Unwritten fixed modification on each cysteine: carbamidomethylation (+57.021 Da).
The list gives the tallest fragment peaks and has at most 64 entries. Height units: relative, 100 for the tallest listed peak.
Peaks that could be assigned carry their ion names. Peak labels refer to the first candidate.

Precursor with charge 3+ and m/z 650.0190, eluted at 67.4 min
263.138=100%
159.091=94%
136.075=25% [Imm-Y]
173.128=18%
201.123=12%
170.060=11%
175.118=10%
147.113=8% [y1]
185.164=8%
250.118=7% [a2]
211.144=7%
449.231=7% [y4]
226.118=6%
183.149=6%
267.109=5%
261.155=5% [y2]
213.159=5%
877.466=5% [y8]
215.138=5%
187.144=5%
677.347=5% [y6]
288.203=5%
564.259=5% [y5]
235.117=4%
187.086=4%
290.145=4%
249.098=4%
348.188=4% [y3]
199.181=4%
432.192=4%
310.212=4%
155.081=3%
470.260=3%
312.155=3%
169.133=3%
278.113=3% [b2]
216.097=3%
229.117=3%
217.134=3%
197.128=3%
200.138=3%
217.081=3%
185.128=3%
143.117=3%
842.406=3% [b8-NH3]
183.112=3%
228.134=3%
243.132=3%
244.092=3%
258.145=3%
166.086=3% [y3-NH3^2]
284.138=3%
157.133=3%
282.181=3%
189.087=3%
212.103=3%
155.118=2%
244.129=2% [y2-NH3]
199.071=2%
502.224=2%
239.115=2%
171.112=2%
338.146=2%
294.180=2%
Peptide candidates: {"NYGNTPLVIVSLLDTSNK": "good, 90%"}
Molecular formula: C86H142N22O29; Share of listed intensity explained: 17%; Bond coverage: 8 of 17; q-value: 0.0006; Observed mass: 1947.035 Da; Order taken from the database: N1-Y2, G3-V10, S11-L12

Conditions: Digestion was done with trypsin. Spectra were acquired by HCD fragmentation.